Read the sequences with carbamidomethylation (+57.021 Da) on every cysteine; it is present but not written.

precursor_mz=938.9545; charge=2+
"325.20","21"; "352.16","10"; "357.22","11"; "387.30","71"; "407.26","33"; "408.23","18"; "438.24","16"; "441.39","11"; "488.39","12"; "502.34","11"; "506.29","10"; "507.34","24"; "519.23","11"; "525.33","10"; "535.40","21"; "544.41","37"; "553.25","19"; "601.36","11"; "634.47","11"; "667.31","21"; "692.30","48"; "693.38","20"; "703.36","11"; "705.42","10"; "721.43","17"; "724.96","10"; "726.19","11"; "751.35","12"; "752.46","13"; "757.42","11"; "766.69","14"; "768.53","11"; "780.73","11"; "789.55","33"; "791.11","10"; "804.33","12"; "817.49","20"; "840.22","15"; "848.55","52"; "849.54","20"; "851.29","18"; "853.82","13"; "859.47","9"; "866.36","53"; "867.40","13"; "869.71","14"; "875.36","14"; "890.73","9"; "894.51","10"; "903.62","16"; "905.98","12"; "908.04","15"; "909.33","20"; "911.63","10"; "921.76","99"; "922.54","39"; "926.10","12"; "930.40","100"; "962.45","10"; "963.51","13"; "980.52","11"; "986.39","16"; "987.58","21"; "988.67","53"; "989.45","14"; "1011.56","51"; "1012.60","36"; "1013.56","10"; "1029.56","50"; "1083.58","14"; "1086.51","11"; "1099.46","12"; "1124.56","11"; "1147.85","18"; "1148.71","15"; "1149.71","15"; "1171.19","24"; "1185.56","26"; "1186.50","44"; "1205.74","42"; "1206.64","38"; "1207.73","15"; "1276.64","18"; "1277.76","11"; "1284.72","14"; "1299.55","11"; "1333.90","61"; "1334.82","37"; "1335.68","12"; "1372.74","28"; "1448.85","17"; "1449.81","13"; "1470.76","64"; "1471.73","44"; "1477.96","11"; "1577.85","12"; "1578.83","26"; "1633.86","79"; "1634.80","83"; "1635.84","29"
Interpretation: WIEDGAGHYGVWVYPK, 99%
PTMs: none
Formula: C91H121N21O23
Calculated monoisotopic mass: 1875.8944 Da
Precursor mass error: +0.0 ppm
Explained intensity: 48%
Backbone bonds with an ion: 11 of 15
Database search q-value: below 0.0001
Order taken from the database: W1-I2, G7-H8, W12-V13, P15-K16
Peak identities: y(3) at 407.26 | y(4)-H2O at 488.39 | y(4) or y(8)²⁺ at 506.29 | b(4) at 544.41 | b(5) at 601.36 | y(5) at 692.30 | y(5)+i at 693.38 | y(13)²⁺ at 724.96 | y(14)²⁺ at 789.55 | y(7) at 848.55 | y(7)+i at 849.54 | b(8) at 866.36 | b(8)+i at 867.40 | p-H2O²⁺ at 930.40 | y(8) at 1011.56 | y(8)+i at 1012.60 | b(9) at 1029.56 | b(10) at 1086.51 | b(11) at 1185.56 | y(10) at 1205.74 | y(10)+i at 1206.64 | y(11) at 1276.64 | y(11)+i at 1277.76 | y(12) at 1333.90 | y(12)+i at 1334.82 | y(13) at 1448.85 | y(13)+i at 1449.81 | b(13) at 1470.76 | b(13)+i at 1471.73 | y(14) at 1577.85 | b(14) at 1633.86 | b(14)+i at 1634.80

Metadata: The analysed material came from Cutibacterium granulosum DSM 20700. The protease used was trypsin. Note that the data were acquired on Orbitrap Fusion Lumos with CID fragmentation. Expect fragment mass errors of up to 0.5 m/z.